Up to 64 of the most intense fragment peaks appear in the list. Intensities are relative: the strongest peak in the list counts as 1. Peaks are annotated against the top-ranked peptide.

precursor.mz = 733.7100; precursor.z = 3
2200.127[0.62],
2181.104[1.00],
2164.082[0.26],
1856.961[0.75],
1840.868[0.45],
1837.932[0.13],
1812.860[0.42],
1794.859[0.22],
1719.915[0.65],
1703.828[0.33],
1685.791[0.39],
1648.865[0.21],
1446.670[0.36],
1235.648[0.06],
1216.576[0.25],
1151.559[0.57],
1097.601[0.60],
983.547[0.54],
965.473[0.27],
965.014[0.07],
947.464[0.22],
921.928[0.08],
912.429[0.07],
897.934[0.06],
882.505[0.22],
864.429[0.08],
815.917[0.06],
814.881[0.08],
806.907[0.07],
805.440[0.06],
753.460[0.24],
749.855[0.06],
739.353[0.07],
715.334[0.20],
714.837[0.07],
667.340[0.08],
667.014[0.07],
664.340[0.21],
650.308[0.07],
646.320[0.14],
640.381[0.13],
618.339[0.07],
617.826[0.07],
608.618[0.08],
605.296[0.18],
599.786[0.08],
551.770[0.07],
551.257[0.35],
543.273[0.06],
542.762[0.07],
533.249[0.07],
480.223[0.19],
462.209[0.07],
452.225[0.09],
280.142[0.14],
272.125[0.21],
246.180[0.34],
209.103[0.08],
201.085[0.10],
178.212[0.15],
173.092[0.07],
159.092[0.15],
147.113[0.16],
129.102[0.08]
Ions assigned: 147.113 y1 +K | 246.180 y2 +V | 640.381 y6 | 753.460 y7 +I | 882.505 y8 +E | 983.547 y9 +T | 1097.601 y10 +N | 617.826 y11++ +H | 1648.865 y15 | 1719.915 y16 +A | 1856.961 y17 +H | 667.014 y19+++ +AA | 201.085 b2 +EA | 272.125 b3 +A | 480.223 b5 +AH | 551.257 b6 +A | 664.340 b7 +I | 864.429 b9 +EA | 965.473 b10 +T | 551.770 b11++ +H | 1216.576 b12 +N | 1446.670 b14 +TE | 1703.828 b17 +ISG | 1840.868 b18 +H | 129.102 y1-H2O | 815.917 y15-H2O++ | 462.209 b5-H2O | 533.249 b6-H2O | 646.320 b7-H2O | 947.464 b10-H2O | 542.762 b11-H2O++ | 599.786 b12-H2O++ | 650.308 b13-H2O++ | 714.837 b14-H2O++ | 715.334 b14-NH3++ | 814.881 b16-H2O++ | 1685.791 b17-H2O | 912.429 b18-NH3++ | 173.092 a2 | 452.225 a5 | 1812.860 a18 | 209.103 AH internal | 280.142 AAH internal
Candidates, best first:
1) EAAAHAIEATHNTEISGHIVK (confidence 0.99)
Modifications: none
Elemental formula: C94H151N29O32
Monoisotopic mass: 2198.1080 Da
Precursor error: +0.1 ppm
Measured neutral mass: 2198.108 Da

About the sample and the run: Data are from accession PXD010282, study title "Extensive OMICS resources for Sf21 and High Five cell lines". Species listed for the study: Spodoptera frugiperda and Trichoplusia ni. Experimental condition: strain: High Five; material: cells; extract: tryptic peptides, high pH reversed-phase prefractionated; method: MaxQuant Andromeda peak list, HCD FTMS. Protein digestion was performed with trypsin. Fragment peaks have been charge-reduced to 1+ wherever their charge could be determined.